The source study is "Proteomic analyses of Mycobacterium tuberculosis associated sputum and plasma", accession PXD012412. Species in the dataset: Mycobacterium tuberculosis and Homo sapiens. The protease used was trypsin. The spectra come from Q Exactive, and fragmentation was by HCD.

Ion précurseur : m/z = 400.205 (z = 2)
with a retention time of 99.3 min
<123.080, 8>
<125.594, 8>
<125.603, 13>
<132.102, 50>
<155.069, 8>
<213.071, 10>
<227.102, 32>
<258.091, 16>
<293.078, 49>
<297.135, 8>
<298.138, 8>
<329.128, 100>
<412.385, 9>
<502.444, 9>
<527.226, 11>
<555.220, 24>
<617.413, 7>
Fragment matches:
  132.102 y1+
  258.091 b2+
  329.128 b3+
  555.220 b5+
  527.226 a5+
  227.102 int PE
  298.138 int APE
Call: C[Carbamidomethyl]PAPELL - 0.90
Matched intensity: 65%
Backbone bonds with an ion: 4 of 6
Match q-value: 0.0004